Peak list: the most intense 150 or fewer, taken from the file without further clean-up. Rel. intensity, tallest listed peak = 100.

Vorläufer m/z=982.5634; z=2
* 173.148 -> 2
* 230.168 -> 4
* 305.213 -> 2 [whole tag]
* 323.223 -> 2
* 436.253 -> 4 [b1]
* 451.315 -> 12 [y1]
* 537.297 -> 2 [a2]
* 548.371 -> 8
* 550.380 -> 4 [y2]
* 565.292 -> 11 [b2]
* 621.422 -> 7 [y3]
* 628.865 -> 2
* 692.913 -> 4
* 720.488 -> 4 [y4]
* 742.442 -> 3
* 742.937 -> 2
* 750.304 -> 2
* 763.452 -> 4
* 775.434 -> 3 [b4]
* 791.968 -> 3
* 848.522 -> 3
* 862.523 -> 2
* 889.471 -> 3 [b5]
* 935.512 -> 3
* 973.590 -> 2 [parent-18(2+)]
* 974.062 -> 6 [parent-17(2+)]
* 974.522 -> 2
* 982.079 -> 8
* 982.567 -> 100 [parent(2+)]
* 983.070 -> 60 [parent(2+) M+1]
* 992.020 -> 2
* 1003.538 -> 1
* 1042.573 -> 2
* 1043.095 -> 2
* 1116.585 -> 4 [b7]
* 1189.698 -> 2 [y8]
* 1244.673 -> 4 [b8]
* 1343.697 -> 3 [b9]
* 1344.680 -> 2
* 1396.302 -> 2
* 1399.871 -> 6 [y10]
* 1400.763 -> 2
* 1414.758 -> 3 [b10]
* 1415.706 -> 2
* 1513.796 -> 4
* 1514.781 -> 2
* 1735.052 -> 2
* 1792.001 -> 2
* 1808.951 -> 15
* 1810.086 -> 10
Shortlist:
1) [TMTpro]-MEPLNNLQVAVK[TMTpro] (confident)
Calculated mass: 1963.1422 Da
Cleavages seen: 9 of 11
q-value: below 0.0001

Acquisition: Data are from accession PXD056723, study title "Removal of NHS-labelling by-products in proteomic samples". Organisms in this study: Homo sapiens and Bos taurus. Recorded for this sample: strain: Expi293; material: cell line tryptic peptides; treatment: Tris quench. The digestion used trypsin. Acquisition details: instrument Orbitrap Ascend, fragmentation HCD.